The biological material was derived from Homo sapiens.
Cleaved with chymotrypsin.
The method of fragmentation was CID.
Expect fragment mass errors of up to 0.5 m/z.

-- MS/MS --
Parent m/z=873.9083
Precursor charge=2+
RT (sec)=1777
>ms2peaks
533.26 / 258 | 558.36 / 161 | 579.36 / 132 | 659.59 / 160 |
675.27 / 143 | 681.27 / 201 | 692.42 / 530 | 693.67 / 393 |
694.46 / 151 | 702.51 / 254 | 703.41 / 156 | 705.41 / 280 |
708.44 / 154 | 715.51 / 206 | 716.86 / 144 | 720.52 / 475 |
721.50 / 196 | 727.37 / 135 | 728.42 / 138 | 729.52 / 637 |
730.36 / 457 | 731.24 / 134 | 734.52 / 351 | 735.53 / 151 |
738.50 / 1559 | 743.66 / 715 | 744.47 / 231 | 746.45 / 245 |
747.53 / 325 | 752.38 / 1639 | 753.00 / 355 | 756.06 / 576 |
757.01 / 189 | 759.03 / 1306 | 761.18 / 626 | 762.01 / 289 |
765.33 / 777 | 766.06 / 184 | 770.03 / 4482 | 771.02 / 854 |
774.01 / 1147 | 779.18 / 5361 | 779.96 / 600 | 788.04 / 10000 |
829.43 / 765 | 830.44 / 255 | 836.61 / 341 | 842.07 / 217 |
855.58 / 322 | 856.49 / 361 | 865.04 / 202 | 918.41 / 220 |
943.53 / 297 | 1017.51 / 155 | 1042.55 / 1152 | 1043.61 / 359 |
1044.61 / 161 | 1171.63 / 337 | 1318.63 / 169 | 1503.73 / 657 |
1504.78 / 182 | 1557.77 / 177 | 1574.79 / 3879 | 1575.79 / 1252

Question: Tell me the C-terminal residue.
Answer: Glycine (G)

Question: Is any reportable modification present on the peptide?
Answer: Yes (oxidation on M12).

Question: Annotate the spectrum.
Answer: 705.41 = y7, 918.41 = y9 +NV, 730.36 = b7, 829.43 = b8 +V, 943.53 = b9 +N, 1042.55 = b10 +V, 1171.63 = b11 +E, 1318.63 = b12 +M[Oxidation], 1503.73 = b14 +NA, 752.38 = b14++, 1574.79 = b15 +A, 788.04 = b15++, 702.51 = a7, 865.04 = parent-H2O++, 731.24 = b7 iso1, 830.44 = b8 iso1, 1043.61 = b10 iso1, 1504.78 = b14 iso1, 1575.79 = b15 iso1

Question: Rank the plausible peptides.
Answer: RNVSTGDVNVEM[Oxidation]NAAPG
Confidence in the match: very strong
Not ruled out: none close

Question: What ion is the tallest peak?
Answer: At m/z 788.04: b15++, corresponding to the first 15 residues (RNVSTGDVNVEMNAA), charge 2+.

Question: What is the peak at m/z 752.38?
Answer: Assignment for m/z 752.38: b14++, i.e. the first 14 residues (RNVSTGDVNVEMNA), charge 2+.

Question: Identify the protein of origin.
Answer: Keratin, type I cytoskeletal 10 (KRT10, P13645), residues 295 to 311.

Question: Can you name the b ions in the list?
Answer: b7, b8, b9, b10, b11, b12, b14 and b15.